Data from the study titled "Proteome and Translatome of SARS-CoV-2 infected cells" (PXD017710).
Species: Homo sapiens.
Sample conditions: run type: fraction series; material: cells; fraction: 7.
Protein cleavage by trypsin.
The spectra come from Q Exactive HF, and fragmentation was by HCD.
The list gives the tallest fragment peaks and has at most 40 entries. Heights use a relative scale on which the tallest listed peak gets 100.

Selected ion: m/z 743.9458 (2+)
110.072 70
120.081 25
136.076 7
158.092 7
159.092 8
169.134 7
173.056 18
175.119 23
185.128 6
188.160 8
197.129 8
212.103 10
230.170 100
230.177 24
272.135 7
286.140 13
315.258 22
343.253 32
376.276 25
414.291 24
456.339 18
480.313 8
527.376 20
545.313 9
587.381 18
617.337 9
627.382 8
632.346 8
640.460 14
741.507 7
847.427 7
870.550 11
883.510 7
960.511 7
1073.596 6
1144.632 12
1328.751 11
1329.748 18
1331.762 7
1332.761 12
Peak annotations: 175.119 y1; 617.337 y5; 847.427 y7; 960.511 y8; 1073.596 y9; 1144.632 y10; 343.253 b1; 414.291 b2; 527.376 b3; 640.460 b4; 741.507 b5; 870.550 b6; 158.092 y1-NH3; 272.135 y2-NH3; 315.258 a1; 230.170 cleaved tag
Putative peptide: (tmt)-LALLTELSQNR
Assignment confidence: firm
Formula: C62[13C]4H116N17[15N]O20; Matched intensity: 47%; Bonds covered: 7 of 10; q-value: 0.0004; Stretches of unproven order: L7-N10